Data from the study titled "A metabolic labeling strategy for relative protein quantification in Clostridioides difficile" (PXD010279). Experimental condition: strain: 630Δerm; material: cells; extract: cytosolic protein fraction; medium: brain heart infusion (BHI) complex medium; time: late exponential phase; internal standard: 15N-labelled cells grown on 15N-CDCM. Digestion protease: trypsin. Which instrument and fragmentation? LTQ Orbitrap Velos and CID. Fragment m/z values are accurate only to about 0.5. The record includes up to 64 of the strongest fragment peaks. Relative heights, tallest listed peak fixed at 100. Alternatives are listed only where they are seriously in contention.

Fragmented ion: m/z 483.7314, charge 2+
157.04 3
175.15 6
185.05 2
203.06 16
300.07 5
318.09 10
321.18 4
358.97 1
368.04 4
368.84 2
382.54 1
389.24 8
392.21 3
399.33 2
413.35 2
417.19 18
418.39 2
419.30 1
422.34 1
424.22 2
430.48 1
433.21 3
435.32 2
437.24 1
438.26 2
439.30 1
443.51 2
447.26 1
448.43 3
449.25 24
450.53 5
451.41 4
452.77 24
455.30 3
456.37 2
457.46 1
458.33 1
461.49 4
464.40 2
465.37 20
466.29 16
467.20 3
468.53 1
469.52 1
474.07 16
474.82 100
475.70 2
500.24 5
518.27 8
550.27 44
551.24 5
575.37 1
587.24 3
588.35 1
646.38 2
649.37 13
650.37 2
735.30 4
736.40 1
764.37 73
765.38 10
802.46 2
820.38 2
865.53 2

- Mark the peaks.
  321.18 is y_2, 392.21 is y_3, 449.25 is y_4, 550.27 is y_5, 649.37 is y_6, 764.37 is y_7, 433.21 is y_8++, 203.06 is b_2, 318.09 is b_3, 417.19 is b_4, 518.27 is b_5, 820.38 is b_8, 300.07 is b_3-H2O, 399.33 is b_4-H2O, 500.24 is b_5-H2O, 175.15 is a_2, 389.24 is a_4, 474.82 is prec-H2O++, 551.24 is y_5 iso1, 650.37 is y_6 iso1, 765.38 is y_7 iso1

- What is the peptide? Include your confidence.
  TTDVTGAC(pam)K
Match probability: 99%